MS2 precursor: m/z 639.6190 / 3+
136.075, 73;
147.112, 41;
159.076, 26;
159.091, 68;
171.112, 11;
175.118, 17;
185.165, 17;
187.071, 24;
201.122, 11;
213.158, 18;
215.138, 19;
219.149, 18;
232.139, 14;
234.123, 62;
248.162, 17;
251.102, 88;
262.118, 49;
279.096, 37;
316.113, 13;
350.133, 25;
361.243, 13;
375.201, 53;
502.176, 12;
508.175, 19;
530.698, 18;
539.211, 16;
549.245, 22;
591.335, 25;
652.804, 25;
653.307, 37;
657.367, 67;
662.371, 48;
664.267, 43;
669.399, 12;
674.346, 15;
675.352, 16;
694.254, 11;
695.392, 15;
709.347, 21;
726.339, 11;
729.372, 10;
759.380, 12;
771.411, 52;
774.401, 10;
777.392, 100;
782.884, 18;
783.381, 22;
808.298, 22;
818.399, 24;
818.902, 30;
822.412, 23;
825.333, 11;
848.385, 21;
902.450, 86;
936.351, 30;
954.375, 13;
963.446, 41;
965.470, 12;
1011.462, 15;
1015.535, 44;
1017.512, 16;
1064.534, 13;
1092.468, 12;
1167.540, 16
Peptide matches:
  EGDSHWNQWDATELTK, 99%
Formula: C83H117N23O30; Cleavages seen: 8 of 15; Taxon: Nasonia vitripennis; Neutral mass: 1915.835 Da; Order taken from the database: E1-G2, D3-Q8, T12-E13
Annotation: 147.11 y1, 159.08 a2, 159.09 W immonium, 187.07 b2, 248.16 y2, 361.24 y3, 508.18 b5-H2O, 591.34 y5, 662.37 y6, 694.25 b6-H2O, 759.38 y7-H2O, 777.39 y7, 808.30 b7-H2O, 936.35 b8-H2O, 954.38 b8

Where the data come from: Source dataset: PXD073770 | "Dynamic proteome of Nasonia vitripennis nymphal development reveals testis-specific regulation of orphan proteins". Derived from Nasonia vitripennis. Digestion was done with trypsin. MS used: Q Exactive HF.